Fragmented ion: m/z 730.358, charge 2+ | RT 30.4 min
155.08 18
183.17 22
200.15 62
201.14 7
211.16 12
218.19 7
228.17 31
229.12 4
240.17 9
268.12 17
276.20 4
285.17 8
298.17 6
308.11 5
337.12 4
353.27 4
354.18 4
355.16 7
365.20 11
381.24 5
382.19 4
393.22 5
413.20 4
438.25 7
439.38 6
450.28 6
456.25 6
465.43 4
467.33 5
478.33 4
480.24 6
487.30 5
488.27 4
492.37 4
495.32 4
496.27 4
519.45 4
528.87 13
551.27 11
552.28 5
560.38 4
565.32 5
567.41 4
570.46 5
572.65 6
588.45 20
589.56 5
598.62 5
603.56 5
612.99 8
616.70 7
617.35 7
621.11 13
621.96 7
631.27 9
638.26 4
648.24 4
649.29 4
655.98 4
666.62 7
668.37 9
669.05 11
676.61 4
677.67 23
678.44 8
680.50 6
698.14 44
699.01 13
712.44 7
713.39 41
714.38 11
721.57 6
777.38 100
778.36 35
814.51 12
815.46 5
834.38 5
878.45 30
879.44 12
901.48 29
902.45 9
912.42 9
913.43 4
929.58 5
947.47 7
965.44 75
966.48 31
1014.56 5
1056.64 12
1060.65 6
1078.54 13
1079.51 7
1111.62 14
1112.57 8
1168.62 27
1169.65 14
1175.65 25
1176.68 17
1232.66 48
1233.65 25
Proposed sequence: NIGPISTPEADM(ox)AK
Confidence in the match: 99%
Elemental formula: C61H102N16O23S; Measured neutral mass: 1458.701 Da; Termini: one end was not made by the enzyme; Residues the ladder does not order: N1-I2, P8-E9, D11-M12, A13-K14
What each peak is:
* 200.15 = a2
* 211.16 = b2-NH3
* 218.19 = y2
* 228.17 = b2
* 268.12 = b3-NH3
* 285.17 = b3
* 365.20 = y3 or b4-NH3
* 467.33 = a5
* 478.33 = b5-NH3
* 480.24 = y4
* 495.32 = b5
* 551.27 = y5
* 552.28 = y5 isotope
* 565.32 = b6-NH3
* 588.45 = y11²⁺
* 777.38 = y7
* 778.36 = y7 isotope
* 878.45 = y8
* 879.44 = y8 isotope
* 947.47 = y9-H2O
* 965.44 = y9
* 966.48 = y9 isotope
* 1078.54 = y10
* 1079.51 = y10 isotope
* 1175.65 = y11
* 1176.68 = y11 isotope
* 1232.66 = y12
* 1233.65 = y12 isotope

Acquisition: Sample details: organism: enrichment culture (Acetobacterium wieringae and Comamonas sp.); material: cells; medium: H2/bicarbonate minimal medium; treatment: isoprene; time: 10 days. The digest was prepared with trypsin. The measurements used Orbitrap Fusion Lumos as the mass spectrometer and HCD for fragmentation. Expect fragment mass errors of up to 0.5 m/z.